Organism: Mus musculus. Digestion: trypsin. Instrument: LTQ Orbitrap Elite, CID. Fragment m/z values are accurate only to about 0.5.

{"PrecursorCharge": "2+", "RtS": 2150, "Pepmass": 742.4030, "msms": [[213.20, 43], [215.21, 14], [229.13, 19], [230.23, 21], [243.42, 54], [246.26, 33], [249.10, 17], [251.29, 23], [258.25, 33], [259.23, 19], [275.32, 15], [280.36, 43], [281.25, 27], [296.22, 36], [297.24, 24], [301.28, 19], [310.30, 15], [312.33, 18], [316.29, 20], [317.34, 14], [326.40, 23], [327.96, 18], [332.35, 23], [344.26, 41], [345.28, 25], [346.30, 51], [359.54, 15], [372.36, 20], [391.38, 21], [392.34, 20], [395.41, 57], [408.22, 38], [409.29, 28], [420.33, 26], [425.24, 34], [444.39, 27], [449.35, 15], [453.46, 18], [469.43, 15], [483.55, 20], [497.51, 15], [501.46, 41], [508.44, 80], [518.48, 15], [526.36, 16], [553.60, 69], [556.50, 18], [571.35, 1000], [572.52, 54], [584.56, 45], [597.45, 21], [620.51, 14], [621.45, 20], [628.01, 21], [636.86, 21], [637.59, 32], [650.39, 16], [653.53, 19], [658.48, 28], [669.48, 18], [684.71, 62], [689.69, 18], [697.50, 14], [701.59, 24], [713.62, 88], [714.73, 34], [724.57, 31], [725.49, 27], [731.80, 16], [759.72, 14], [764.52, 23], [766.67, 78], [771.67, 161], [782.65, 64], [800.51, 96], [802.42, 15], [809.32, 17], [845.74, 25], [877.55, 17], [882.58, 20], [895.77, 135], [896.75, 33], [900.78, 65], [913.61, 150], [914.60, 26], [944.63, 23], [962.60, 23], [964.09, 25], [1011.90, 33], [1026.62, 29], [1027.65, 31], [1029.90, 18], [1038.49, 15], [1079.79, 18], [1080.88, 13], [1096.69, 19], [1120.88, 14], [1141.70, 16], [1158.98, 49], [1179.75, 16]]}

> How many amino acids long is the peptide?
13 residues.

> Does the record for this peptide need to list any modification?
No reportable modification.

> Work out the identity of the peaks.
346.30 (y_3+), 571.35 (y_5+), 684.71 (y_6+), 771.67 (y_7+), 900.78 (y_8+), 326.40 (b_3+), 584.56 (b_5+), 713.62 (b_6+), 800.51 (b_7+), 913.61 (b_8+), 553.60 (y_5-H2O+), 782.65 (b_7-H2O+), 895.77 (b_8-H2O+), 572.52 (y_5+ isotope), 714.73 (b_6+ isotope), 896.75 (b_8-H2O+ isotope), 914.60 (b_8+ isotope)

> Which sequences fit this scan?
IVLEEESIPQAQK, firm

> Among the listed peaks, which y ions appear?
y3, y5, y6, y7 and y8.

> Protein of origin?
RNA polymerase I subunit H (Polr1has, Q8R0E5), residues 83 to 95.

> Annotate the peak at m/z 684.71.
The identity of the m/z 684.71 peak is y_6+: the last 6 residues (IPQAQK), charge 1+.

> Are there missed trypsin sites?
None present.